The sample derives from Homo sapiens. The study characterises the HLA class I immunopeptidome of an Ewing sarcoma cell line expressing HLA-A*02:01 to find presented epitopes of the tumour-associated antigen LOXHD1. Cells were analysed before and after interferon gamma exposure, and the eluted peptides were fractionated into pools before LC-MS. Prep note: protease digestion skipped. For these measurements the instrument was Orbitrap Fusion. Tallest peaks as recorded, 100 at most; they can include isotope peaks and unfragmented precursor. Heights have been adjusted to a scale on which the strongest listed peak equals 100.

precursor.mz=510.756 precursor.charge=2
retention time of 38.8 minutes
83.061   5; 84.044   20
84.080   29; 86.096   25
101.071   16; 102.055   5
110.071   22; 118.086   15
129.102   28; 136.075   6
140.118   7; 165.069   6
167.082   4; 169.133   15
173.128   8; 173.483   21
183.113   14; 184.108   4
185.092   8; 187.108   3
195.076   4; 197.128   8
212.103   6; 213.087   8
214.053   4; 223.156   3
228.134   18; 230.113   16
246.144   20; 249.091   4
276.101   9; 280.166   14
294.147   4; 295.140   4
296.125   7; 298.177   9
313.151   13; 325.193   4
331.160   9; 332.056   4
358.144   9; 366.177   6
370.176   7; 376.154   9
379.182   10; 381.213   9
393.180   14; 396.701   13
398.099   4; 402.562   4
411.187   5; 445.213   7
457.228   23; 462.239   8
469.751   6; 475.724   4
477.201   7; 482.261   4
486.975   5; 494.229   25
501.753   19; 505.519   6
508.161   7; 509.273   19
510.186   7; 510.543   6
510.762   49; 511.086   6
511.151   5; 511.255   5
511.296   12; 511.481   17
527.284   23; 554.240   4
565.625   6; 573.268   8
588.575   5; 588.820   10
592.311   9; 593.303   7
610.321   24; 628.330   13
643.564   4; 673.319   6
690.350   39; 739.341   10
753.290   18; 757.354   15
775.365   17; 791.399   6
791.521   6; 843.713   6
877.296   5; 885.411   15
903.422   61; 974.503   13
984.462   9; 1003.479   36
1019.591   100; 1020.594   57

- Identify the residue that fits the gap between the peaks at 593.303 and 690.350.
  Here the gap is 97.047, a match for proline (P) with its residue mass of 97.053.

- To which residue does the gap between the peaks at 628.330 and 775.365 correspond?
  Taking the difference yields 147.035, in agreement with methionine (M) with oxidation, residue mass 147.035.

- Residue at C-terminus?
  It is valine (V).

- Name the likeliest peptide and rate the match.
  - QTTPVTM(+15.99)QV, probability 99%

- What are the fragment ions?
  903.422 [b8], 690.350 [y6], 494.229 [y4], 610.321 [b6-18], 527.284 [b5], 84.044 [immonium Q-17], 246.144 [y2], 501.753 [parent-18(2+)], 228.134 [y2-18], 775.365 [b7], 101.071 [a1], 230.113 [b2], 885.411 [b8-18], 757.354 [b7-18], 118.086 [y1], 393.180 [y3], 280.166 [int. TPV-18], 628.330 [b6], 313.151 [b3-18], 376.154 [y3-17], 298.177 [int. TPV], 331.160 [b3], 573.268 [int. PVTM(+15.99)Q], 213.087 [b2-17], 445.213 [int. PVTM(+15.99)], 477.201 [y4-17], 593.303 [y5], 791.399 [y7], 673.319 [y6-17], 212.103 [b2-18], 411.187 [b4-17]

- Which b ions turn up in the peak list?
  b2, b3, b5, b6, b7 and b8.

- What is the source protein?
  Nuclear transcription factor Y subunit gamma (NFYC, Q13952), residues 187 to 195.